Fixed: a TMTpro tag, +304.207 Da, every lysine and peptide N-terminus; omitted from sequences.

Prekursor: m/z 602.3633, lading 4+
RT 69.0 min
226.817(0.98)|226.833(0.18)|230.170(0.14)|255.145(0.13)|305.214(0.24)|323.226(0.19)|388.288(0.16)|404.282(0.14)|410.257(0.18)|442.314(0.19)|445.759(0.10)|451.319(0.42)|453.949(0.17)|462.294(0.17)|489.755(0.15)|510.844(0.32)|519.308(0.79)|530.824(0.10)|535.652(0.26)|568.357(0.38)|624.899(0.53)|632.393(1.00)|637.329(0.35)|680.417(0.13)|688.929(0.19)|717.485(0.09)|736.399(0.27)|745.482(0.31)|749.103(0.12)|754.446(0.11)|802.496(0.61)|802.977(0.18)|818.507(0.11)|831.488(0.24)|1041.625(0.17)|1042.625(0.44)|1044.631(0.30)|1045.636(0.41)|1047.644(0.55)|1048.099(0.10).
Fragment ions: 451.319 -> y1+ +K, 442.314 -> y2++ +K, 510.844 -> y3++ +H, 568.357 -> y4++ +D, 624.899 -> y5++ +I, 688.929 -> y6++ +Q, 754.446 -> y7++ +M, 802.977 -> y8++ +P, 535.652 -> y8+++, 831.488 -> y9++ +G, 404.282 -> b1+ +V, 519.308 -> b2+ +D, 632.393 -> b3+ +I, 745.482 -> b4+ +I, 802.496 -> b5+ +G, 680.417 -> y6-NH3++, 717.485 -> a4+, 305.214 -> intact tag
Potential peptides:
- VDIIGPMQIDHKK [near certain, 99%]
Mods: only the fixed ones
Precursor error: -1.9 ppm
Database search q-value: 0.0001
Source protein: ABC transporter, periplasmic amino acid-binding protein (Bd2450, Q6MKE6)
Position in protein: 76-88
Protein's organism: Bdellovibrio bacteriovorus
Neutral mass: 2405.424 Da

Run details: Taxon: Bdellovibrio bacteriovorus HD100. Experimental condition: strain: HD100 and K-12 MG1655; material: cell pellet; genotype: wild type; medium: Ca/HEPES buffer. Digestion of the proteins employed trypsin. The mass spectrometer was Orbitrap Fusion Lumos.